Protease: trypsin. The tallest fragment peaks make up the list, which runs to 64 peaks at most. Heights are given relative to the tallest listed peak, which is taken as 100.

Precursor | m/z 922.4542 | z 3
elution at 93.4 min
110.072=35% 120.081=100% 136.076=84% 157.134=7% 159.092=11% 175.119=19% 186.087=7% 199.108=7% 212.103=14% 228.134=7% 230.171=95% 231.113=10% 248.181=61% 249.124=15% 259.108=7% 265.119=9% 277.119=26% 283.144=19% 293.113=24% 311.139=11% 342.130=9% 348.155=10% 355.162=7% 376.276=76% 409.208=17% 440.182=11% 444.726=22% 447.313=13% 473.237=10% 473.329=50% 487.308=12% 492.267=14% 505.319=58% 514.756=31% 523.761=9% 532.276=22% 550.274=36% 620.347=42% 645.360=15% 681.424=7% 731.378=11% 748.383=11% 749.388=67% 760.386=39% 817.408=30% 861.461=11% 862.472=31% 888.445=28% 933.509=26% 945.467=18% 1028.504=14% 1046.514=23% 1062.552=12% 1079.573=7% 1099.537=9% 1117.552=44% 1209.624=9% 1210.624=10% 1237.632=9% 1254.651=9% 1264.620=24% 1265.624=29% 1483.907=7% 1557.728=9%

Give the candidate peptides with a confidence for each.
[TMT6plex]-GMNLDGAGTAFYEFEAIEDEK[TMT6plex]
Confidence: near certain, 99%

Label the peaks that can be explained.
- 120.081: imm F
- 230.171: whole tag
- 136.076: imm Y
- 376.276: y1
- 749.388: y4
- 505.319: y2
- 1117.552: b10
- 620.347: y3
- 760.386: b5
- 862.472: y5
- 817.408: b6
- 1265.624: b11 isotope
- 888.445: b7
- 277.119: EF internal
- 933.509: y6
- 1264.620: b11
- 293.113: YE internal
- 1046.514: b9
- 532.276: b3
- 283.144: FY-CO internal
- 945.467: b8
- 645.360: b4
- 249.124: EF-CO internal
- 1028.504: b9-H2O
- 487.308: y2-H2O
- 1062.552: y7
- 311.139: FY internal
- 731.378: y4-H2O
- 440.182: FYE internal
- 1210.624: y8 isotope
- 348.155: FEA internal
- 1099.537: b10-H2O
- 1209.624: y8
- 265.119: YE-CO internal
- 259.108: EF-H2O internal
- 186.087: GAG internal
- 228.134: NL internal